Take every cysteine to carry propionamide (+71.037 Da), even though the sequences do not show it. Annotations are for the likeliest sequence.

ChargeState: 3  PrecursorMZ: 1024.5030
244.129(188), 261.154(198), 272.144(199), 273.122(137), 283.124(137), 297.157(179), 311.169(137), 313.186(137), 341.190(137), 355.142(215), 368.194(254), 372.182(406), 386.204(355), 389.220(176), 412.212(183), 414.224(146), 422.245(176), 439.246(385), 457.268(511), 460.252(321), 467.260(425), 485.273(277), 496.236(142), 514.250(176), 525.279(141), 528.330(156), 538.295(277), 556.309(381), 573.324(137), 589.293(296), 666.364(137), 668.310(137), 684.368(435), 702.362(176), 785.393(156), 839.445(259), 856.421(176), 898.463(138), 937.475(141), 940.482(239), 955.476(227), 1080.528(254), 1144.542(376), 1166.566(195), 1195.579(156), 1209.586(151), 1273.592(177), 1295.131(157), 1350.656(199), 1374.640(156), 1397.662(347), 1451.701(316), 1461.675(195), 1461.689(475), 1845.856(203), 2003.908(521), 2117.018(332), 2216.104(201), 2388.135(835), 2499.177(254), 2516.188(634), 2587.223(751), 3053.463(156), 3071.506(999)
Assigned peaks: 261.154 (y2), 389.220 (y3), 460.252 (y4), 589.293 (y5), 839.445 (y7), 940.482 (y8), 1144.542 (y10), 1273.592 (y11), 1374.640 (y12), 1461.675 (y13), 1845.856 (y17), 2003.908 (y19), 2117.018 (y20), 2216.104 (y21), 2388.135 (y23), 2516.188 (y24), 2587.223 (y25), 1350.656 (y26²⁺), 372.182 (b5), 485.273 (b6), 556.309 (b7), 684.368 (b8), 856.421 (b10), 955.476 (b11), 244.129 (y2-NH3), 1209.586 (y11-CH4SO), 2499.177 (y24-NH3), 467.260 (b6-H2O), 538.295 (b7-H2O), 666.364 (b8-H2O), 937.475 (b11-H2O), 1397.662 (b29-NH3²⁺), 3071.506 (precursor), 313.186 (int. LAQ)
Peptide candidates:
* AVGGSLAQGDVISAIDGVSTEGM[Oxidation]THLEAQNK	99%
PTMs: oxidation on M23
Elemental formula: C127H211N37O49S
Precursor mass error: -0.2 ppm
Matched intensity: 64%
Cleavages seen: 18 of 30
Measured neutral mass: 3070.487 Da
Order not shown by the fragments: A1-S5, G9-D10, S13-A14, I15-V18, G22-M23, H25-L26, N30-K31

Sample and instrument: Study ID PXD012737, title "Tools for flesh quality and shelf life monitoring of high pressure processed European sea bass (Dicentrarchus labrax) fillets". The biological material was derived from Dicentrarchus labrax. The study tests how high pressure processing (600 MPa, 25 °C, 5 min) affects the quality and shelf life of European sea bass fillets stored at 2 °C, compared with unprocessed control fillets. Label-free SWATH-MS proteomics was run on pooled myofibrillar and sarcoplasmic protein extracts from control and processed fillets after short-term and long-term storage. Recorded for this sample: run type: pooled QC. Peptides were produced with trypsin as the protease. Measurements were performed with TripleTOF 5600 as the instrument.